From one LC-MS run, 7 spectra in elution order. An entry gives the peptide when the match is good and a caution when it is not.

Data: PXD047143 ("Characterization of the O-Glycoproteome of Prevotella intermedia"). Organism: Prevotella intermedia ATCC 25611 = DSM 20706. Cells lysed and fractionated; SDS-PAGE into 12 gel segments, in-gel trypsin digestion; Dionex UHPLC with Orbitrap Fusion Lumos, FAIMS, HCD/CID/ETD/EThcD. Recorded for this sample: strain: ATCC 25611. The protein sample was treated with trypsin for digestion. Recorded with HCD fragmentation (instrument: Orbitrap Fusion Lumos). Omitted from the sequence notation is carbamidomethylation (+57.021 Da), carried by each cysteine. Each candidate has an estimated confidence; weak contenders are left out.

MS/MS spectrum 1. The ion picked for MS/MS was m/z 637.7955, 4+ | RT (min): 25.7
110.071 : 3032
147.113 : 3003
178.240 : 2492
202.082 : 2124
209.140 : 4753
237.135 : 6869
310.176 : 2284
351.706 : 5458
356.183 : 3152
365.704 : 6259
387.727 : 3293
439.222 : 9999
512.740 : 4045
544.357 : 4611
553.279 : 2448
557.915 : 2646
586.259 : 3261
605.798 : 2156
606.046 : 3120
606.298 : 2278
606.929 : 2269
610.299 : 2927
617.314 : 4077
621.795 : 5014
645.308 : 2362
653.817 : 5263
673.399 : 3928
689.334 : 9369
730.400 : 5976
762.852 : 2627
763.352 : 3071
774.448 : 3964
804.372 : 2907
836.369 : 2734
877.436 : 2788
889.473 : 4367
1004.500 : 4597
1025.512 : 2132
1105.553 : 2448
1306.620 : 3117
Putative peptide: HVHVSGLM[+15.9949]MM[+31.9898]ASNTDDTEQIRK
Match probability: 55%
Alternatives: HVHVSGLM[+15.9949]M[+31.9898]MASNTDDTEQIRK 30%; HVHVSGLMM[+31.9898]M[+15.9949]ASNTDDTEQIRK 5%
Too few site-determining ions to place the modification firmly.
Assigned peaks (first sequence):
ion	m/z
imm H	110.071
y1	147.113
internal SN	202.082
a2	209.140
b2	237.135
b3-H2O	356.183
b7++	365.704
y6++	387.727
b8++	439.222
y4	544.357
y9++	553.279
y14+++	557.915
b10++	586.259
y15+++	606.929
y10++	610.299
b6	617.314
precursor-CH4SO++++	621.795
y11-NH3++	645.308
y11++	653.817
y5	673.399
y12++	689.334
b7	730.400
y6	774.448
y21+++	804.372
y14++	836.369
b8	877.436
y7	889.473
y8	1004.500
y9	1105.553
y11	1306.620

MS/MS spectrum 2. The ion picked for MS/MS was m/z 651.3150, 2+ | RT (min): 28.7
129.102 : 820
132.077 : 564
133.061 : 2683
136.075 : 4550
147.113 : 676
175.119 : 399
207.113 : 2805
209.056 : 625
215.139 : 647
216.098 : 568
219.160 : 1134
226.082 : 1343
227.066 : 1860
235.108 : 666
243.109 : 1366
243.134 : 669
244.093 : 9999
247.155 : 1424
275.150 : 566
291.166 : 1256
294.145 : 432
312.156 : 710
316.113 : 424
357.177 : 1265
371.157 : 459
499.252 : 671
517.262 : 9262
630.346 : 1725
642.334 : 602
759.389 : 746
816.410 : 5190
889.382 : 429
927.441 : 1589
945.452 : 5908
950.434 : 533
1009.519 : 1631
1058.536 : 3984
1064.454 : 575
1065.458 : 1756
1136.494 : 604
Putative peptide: N[+0.9840]QIEGELPEGSK
Match probability: 85%
Alternatives: NQ[+0.9840]IEGELPEGSK 10%
Too few site-determining ions to place the modification firmly.
Mods: deamidation on N1
Matched intensity: 67%
Bonds covered: 8 of 11
Assigned peaks (first sequence):
ion	m/z
y1-H2O	129.102
y1	147.113
internal IE-CO	215.139
a2	216.098
b2-H2O	226.082
b2-NH3	227.066
internal IE	243.134
b2	244.093
y3	291.166
internal EGE	316.113
b3	357.177
internal PEGS	371.157
y5-H2O	499.252
y5	517.262
y6	630.346
y7	759.389
y8	816.410
y9-H2O	927.441
y9	945.452
y10	1058.536

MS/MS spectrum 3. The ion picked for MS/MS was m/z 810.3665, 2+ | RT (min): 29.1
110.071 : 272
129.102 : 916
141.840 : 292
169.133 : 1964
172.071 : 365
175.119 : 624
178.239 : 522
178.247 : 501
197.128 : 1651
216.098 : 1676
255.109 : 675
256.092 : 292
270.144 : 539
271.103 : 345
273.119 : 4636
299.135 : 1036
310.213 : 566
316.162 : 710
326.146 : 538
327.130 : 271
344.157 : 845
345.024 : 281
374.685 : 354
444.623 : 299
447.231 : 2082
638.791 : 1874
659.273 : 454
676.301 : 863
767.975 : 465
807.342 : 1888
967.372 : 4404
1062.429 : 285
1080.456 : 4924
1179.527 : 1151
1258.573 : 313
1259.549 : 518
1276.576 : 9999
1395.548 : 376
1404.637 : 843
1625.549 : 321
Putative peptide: TNGAPVICMNDSGGAR
Match probability: 99%
Alternatives: n/a
Mods: only the fixed ones
Matched intensity: 87%
Bonds covered: 10 of 15
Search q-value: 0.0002
Assigned peaks:
ion	m/z
internal PV-CO	169.133
internal NG	172.071
y1	175.119
internal PV	197.128
b2	216.098
b3-H2O	255.109
b3-NH3	256.092
b3	273.119
internal PVI	310.213
a4	316.162
b4-H2O	326.146
b4-NH3	327.130
b4	344.157
y5	447.231
y12++	638.791
y7-NH3	659.273
y7	676.301
y8	807.342
y9	967.372
y10	1080.456
y11	1179.527
y12-H2O	1258.573
y12-NH3	1259.549
y12	1276.576
y14	1404.637

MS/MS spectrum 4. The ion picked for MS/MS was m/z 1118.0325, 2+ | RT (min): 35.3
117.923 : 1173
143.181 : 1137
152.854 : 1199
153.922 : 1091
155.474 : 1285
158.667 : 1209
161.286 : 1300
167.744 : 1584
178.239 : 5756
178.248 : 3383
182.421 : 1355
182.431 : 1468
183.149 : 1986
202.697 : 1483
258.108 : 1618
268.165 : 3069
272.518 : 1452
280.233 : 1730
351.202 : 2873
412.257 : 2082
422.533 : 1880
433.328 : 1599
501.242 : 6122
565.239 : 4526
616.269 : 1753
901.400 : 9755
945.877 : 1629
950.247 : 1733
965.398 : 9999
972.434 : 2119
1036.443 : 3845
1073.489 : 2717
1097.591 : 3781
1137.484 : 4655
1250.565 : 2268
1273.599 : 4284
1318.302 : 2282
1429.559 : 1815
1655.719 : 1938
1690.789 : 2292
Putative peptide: LGPLTSSNQSLTAPTSN[+0.9840]NEM[+15.9949]R
Match probability: 85%
Alternatives: something unlisted 15%
Mods: deamidation on N17 and oxidation on M20
Matched intensity: 50%
Bonds covered: 6 of 20
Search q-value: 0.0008
Assigned peaks:
ion	m/z
b3	268.165
y4-CH4SO	501.242
y4	565.239
y5-CH4SO	616.269
y8-CH4SO	901.400
y8	965.398
y9-CH4SO	972.434
y9	1036.443
y10-CH4SO	1073.489
y10	1137.484
y11	1250.565
y12-CH4SO	1273.599

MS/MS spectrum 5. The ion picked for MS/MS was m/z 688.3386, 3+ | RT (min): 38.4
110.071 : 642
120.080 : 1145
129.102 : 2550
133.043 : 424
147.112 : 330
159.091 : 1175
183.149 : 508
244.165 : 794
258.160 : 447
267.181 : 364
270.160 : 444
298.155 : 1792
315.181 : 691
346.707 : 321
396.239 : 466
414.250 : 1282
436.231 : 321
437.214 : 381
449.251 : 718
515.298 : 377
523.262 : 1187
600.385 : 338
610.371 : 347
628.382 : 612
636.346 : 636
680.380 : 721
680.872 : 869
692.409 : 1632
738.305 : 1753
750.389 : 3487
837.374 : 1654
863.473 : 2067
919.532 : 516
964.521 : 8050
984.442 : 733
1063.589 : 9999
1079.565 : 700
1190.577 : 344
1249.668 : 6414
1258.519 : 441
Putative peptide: HGE[+14.0157]VGEDVFCNLPTHLPK
Match probability: 75%
Alternatives: HGEVGE[+14.0157]DVFCNLPTHLPK 5%; something unlisted 20%
Too few site-determining ions to place the modification firmly.
Assigned peaks (first sequence):
ion	m/z
imm H	110.071
imm F	120.080
y1-H2O	129.102
imm C(cam)	133.043
y1	147.112
y2	244.165
y6++	346.707
b4	437.214
y6	692.409
b7	738.305
b8	837.374
y8	919.532
b9	984.442
y9	1079.565
b11	1258.519

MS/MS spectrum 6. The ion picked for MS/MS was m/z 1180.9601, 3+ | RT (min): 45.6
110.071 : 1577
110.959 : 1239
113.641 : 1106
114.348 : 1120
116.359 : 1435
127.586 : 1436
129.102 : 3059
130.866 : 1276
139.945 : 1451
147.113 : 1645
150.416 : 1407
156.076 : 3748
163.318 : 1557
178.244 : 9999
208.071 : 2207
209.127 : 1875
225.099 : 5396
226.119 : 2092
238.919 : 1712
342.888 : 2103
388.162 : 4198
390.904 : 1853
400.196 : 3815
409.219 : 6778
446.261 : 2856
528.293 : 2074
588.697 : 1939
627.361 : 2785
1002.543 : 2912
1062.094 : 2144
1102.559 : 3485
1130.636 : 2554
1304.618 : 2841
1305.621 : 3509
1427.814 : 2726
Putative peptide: KVYHVFLDKPVTPQTLQQISDGIELEDGEIK at M+1
Match probability: 90%
Alternatives: n/a
Mods: none
Matched intensity: 40%
Bonds covered: 10 of 30
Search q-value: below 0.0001
Assigned peaks:
ion	m/z
imm H	110.071
y1-H2O	129.102
y1	147.113
internal VYH	400.196
y4	446.261
b4	528.293
b5	627.361
b8	1002.543
b18++	1062.094
y10	1102.559
b9	1130.636
y12	1304.618
y12 iso1	1305.621
b12	1427.814

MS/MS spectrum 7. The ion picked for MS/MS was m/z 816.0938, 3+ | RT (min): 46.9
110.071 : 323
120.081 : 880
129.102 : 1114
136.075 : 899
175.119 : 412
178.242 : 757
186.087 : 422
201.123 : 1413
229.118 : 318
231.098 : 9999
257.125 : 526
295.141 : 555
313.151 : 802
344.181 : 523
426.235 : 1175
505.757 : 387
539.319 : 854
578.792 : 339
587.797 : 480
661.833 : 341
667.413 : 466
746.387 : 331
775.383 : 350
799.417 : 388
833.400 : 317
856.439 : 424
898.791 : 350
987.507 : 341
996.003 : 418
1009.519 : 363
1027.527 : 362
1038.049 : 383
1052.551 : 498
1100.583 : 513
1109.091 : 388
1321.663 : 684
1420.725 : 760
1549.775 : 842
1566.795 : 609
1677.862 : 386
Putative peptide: no peptide assigned